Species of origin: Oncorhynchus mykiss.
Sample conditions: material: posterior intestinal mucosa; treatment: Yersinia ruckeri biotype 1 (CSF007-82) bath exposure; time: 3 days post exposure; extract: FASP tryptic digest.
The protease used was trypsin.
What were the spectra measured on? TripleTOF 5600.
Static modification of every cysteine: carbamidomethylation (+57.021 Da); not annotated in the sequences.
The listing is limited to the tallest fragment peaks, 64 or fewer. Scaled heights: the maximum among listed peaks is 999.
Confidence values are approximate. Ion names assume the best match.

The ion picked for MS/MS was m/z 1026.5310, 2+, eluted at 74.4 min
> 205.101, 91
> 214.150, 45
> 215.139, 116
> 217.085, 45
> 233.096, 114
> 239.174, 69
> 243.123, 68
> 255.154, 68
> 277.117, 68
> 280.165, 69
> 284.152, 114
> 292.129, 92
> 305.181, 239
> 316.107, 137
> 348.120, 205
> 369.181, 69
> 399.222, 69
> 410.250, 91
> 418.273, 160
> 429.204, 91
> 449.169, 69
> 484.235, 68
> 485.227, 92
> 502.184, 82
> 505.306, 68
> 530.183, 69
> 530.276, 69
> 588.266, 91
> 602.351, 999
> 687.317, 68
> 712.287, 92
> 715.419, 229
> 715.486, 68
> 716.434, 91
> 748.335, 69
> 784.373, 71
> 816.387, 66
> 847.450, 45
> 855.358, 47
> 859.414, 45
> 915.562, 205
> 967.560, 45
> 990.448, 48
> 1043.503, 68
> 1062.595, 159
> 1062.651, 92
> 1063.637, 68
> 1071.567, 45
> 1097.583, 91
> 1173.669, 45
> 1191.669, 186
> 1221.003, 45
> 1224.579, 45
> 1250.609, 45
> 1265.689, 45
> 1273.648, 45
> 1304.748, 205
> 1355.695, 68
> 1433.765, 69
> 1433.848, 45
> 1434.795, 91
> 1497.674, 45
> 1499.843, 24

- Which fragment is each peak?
  305.181 is y3; 399.222 is internal PSIT; 418.273 is y4; 449.169 is internal TTMD; 505.306 is y5; 602.351 is y6; 915.562 is y9; 990.448 is b9; 1173.669 is y11-H2O; 1191.669 is y11; 1304.748 is y12; 1433.765 is y13

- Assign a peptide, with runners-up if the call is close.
  #1 VTTMDAELEFSILPSITGK [99%]

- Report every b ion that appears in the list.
  b9.

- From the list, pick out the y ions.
  y3, y4, y5, y6, y9, y11, y12 and y13.

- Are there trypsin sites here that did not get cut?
  It has none.

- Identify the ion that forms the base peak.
  m/z 602.351 corresponds to y6, i.e. the last 6 residues (PSITGK), charge 1+.